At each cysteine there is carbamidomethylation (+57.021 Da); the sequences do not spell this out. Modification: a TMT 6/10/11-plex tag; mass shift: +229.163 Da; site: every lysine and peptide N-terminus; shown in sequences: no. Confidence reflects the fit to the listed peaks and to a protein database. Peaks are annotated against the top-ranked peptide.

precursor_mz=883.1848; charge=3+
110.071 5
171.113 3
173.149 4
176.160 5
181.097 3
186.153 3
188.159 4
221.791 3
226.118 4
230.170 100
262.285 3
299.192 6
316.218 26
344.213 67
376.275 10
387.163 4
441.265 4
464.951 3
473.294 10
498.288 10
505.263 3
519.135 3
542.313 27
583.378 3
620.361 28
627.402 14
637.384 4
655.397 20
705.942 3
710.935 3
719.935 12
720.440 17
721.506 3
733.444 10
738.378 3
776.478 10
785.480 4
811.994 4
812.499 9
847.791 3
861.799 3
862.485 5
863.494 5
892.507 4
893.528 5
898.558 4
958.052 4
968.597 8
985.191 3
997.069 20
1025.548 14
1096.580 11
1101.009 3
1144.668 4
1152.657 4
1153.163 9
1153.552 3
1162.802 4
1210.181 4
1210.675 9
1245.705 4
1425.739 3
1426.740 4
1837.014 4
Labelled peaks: 376.28 -> y1 +K; 473.29 -> y2 +D[Dehydrated]; 620.36 -> y3 +F; 733.44 -> y4 +I; 862.49 -> y5 +E; 1025.55 -> y6 +Y; 1096.58 -> y7 +A; 1425.74 -> y10 +SEL; 997.07 -> y13 2+ +PLK; 1152.66 -> y16 2+ +PTI; 344.21 -> b1 +N; 441.27 -> b2 +P; 542.31 -> b3 +T; 655.40 -> b4 +I; 719.94 -> b9 2+; 776.48 -> b10 2+ +L; 811.99 -> b11 2+ +A; 893.53 -> b12 2+ +Y; 958.05 -> b13 2+ +E; 637.38 -> b4-H2O; 710.94 -> b9-H2O 2+; 316.22 -> a1; 627.40 -> a4; 230.17 -> tag ion; 720.44 -> b9 2+ iso1; 863.49 -> y5 iso1; 1153.16 -> y16 2+ iso1; 1426.74 -> y10 iso1
Candidate sequences:
  NPTIPLKSELAYEIFD[Dehydrated]K (90%)
Modified residues: dehydration on D16; Chemical formula: C116[13C]12H202N23[15N]3O33; Theoretical neutral mass: 2646.5241 Da; Precursor mass error: +3.2 ppm; Explained intensity: 75%; Bond coverage: 13 of 16; Source protein: Myomesin 2 (Myom2, Q14BI5); Neutral mass: 2646.533 Da; Order not shown by the fragments: P5-K7, S8-E9

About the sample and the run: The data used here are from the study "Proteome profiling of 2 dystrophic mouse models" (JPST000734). The sample was taken from Mus musculus. Muscle cryosections lysed in SDS, filter-aided digestion with trypsin, TMT10plex labelling, IPG-IEF pH 3.7-4.9 peptide fractionation; nanoLC C18 with DMSO/formic acid gradient, Q Exactive data-dependent top-5 HCD. Sample conditions: strain: C57BL/6 background; material: tibialis anterior muscle; health: mixed: healthy and Duchenne muscular dystrophy models; multiplexed genotypes: wild type, mdx, mdx52 (3 mice each); fraction: IEF fraction 71. Digest: trypsin. These are HCD spectra acquired on Q Exactive.